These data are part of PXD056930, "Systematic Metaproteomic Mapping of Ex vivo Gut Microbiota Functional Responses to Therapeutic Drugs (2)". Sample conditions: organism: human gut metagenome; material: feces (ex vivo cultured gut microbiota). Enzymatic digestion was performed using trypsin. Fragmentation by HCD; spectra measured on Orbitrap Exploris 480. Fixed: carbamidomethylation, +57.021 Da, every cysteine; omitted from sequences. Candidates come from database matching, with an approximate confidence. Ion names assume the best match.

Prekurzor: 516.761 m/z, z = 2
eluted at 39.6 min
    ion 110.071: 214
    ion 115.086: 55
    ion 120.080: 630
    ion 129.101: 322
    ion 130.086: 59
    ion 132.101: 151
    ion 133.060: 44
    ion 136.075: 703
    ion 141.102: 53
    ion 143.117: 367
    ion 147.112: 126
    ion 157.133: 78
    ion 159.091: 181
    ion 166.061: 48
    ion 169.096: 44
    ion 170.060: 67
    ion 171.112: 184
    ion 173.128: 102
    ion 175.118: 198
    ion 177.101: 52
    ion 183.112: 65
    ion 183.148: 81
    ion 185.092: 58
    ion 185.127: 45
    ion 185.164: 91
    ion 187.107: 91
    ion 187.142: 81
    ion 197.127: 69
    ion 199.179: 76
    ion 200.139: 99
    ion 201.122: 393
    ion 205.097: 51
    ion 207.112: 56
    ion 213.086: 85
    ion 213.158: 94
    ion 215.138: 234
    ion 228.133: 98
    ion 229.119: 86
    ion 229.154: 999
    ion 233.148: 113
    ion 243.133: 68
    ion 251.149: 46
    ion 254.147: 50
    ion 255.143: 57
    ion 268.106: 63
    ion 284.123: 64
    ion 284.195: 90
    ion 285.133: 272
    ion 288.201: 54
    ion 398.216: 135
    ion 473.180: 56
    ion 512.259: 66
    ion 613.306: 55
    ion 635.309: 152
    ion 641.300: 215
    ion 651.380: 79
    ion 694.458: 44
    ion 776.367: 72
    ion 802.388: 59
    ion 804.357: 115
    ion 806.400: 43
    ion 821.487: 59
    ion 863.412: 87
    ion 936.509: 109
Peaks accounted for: y2 = 229.154; immonium Y = 136.075; immonium F = 120.080; b2 = 285.133; b5 = 641.300; immonium H = 110.071; y1 = 132.101; b3 = 398.216; b6 = 804.357; internal-LN-CO = 200.139; internal-LN = 228.133; a6 = 776.367; b4 = 512.259; a5 = 613.306; internal-HL = 251.149
ID: FHLNEYPL, 99%
Modifications: none; Formula: C50H69N11O13; Intensity explained: 44%; Bonds covered: 6 of 7; Cleavage: one end was not made by the enzyme